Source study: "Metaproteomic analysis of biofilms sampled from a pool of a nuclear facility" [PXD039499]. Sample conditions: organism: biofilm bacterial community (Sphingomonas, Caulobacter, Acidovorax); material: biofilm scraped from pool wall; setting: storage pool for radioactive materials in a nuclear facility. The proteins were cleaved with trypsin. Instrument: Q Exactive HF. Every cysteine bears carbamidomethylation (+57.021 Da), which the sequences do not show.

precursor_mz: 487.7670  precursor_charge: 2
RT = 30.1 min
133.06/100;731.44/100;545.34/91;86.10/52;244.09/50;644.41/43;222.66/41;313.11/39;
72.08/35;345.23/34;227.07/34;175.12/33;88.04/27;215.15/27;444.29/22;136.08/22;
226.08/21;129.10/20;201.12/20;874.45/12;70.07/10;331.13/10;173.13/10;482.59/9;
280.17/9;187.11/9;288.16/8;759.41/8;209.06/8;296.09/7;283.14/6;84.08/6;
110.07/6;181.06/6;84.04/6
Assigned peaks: [(175.12, "y1 +R"), (345.23, "y3 +GL"), (444.29, "y4 +V"), (545.34, "y5 +T"), (644.41, "y6 +V"), (731.44, "y7 +S"), (244.09, "b2 +DQ"), (331.13, "b3 +S"), (226.08, "b2-H2O"), (227.07, "b2-NH3"), (313.11, "b3-H2O"), (88.04, "a1"), (173.13, "int(VT-CO)"), (187.11, "int(SV)"), (201.12, "int(VT)"), (288.16, "int(SVT)"), (72.08, "V immonium"), (84.04, "Q-NH3 immonium"), (86.10, "L/I immonium")]
Potential peptides:
- DQSVTVGLR (prob. 99%)
Mods: none
Molecular formula: C40H71N13O15
Calculated monoisotopic mass: 973.5193 Da
Mass error: +0.2 ppm